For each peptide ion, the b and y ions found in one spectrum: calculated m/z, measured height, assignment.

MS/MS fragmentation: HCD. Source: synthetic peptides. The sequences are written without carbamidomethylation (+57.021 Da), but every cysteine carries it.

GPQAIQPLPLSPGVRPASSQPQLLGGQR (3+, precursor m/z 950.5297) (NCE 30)
155.081 / 2.0 "b(2)"
175.119 / 2.2 "y(1)"
283.140 / 9.2 "b(3)"
354.177 / 24.1 "b(4)"
467.261 / 12.5 "b(5)"
595.320 / 6.8 "b(6)"
692.373 / 0.5 "b(7)"
747.910 / 0.8 "y(14)++"
805.457 / 1.7 "b(8)"
868.500 / 1.6 "y(8)"
874.482 / 6.6 "y(17)++"
917.998 / 4.2 "y(18)++"
974.540 / 1.3 "y(19)++"
1023.066 / 20.2 "y(20)++"
1079.608 / 3.4 "y(21)++"
1083.591 / 0.6 "y(10)"
1128.135 / 100.0 "y(22)++"
1170.623 / 0.6 "y(11)"
1192.164 / 33.6 "y(23)++"
1248.706 / 15.2 "y(24)++"
1284.224 / 9.0 "y(25)++"
1338.712 / 1.7 "y(13)"
1348.254 / 2.0 "y(26)++"

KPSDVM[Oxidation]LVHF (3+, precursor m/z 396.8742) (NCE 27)
157.097 / 1.7 "b(3)++"
166.086 / 60.7 "y(1)"
226.155 / 9.0 "b(2)"
258.152 / 1.6 "y(4)++"
264.145 / 0.8 "b(5)++"
303.145 / 69.3 "y(2)"
313.187 / 1.3 "b(3)"
331.670 / 5.0 "y(5)++"
337.663 / 4.5 "b(6)++"
381.204 / 3.9 "y(6)++"
402.214 / 25.2 "y(3)"
428.214 / 53.2 "b(4)"
515.298 / 46.1 "y(4)"
527.282 / 100.0 "b(5)"
662.333 / 17.4 "y(5)"
674.318 / 8.1 "b(6)"
876.428 / 1.0 "y(7)"

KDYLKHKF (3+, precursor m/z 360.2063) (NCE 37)
166.086 / 73.5 "y(1)"
216.124 / 17.7 "y(3)++"
244.129 / 23.8 "b(2)"
280.171 / 2.1 "y(4)++"
294.181 / 85.7 "y(2)"
336.713 / 9.0 "y(5)++"
393.219 / 11.1 "b(6)++"
407.193 / 21.6 "b(3)"
418.245 / 9.5 "y(6)++"
431.240 / 100.0 "y(3)"
475.758 / 6.2 "y(7)++"
520.277 / 5.9 "b(4)"
559.335 / 34.7 "y(4)"
648.372 / 2.6 "b(5)"
672.419 / 18.5 "y(5)"
785.430 / 4.6 "b(6)"

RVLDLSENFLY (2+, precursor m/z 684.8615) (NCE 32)
182.081 / 16.9 "y(1)"
256.177 / 1.3 "b(2)"
295.165 / 16.8 "y(2)"
342.706 / 1.6 "b(6)++"
369.261 / 4.3 "b(3)"
464.248 / 4.2 "b(8)++"
484.288 / 15.5 "b(4)"
537.783 / 24.7 "b(9)++"
597.372 / 19.0 "b(5)"
684.404 / 17.5 "b(6)"
813.446 / 31.1 "b(7)"
927.489 / 100.0 "b(8)"
1074.558 / 88.7 "b(9)"
1187.642 / 13.6 "b(10)"

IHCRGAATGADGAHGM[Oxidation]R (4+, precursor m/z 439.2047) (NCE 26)
251.150 / 33.4 "b(2)"
258.621 / 26.9 "y(4)++"
294.140 / 3.7 "y(5)++"
322.154 / 2.8 "y(2)"
322.650 / 36.1 "y(6)++"
330.147 / 4.1 "y(10)+++"
348.174 / 4.3 "b(6)++"
379.176 / 21.1 "y(3)"
383.693 / 7.4 "b(7)++"
411.181 / 100.0 "b(3)"
415.682 / 4.5 "y(8)++"
434.216 / 9.2 "b(8)++"
444.193 / 12.2 "y(9)++"
459.214 / 3.7 "b(14)+++"
462.727 / 13.0 "b(9)++"
494.717 / 9.1 "y(10)++"
498.246 / 4.3 "b(10)++"
501.889 / 84.7 "y(15)+++"
516.235 / 18.2 "y(4)"
527.233 / 3.7 "b(16)+++"
530.235 / 4.3 "y(11)++"
547.576 / 72.2 "y(16)+++"
555.759 / 18.1 "b(11)++"
584.270 / 16.5 "b(12)++"
619.788 / 9.4 "b(13)++"
644.293 / 6.5 "y(6)"
695.341 / 4.8 "b(6)"
766.378 / 4.2 "b(7)"
830.357 / 2.8 "y(8)"
988.427 / 2.8 "y(10)"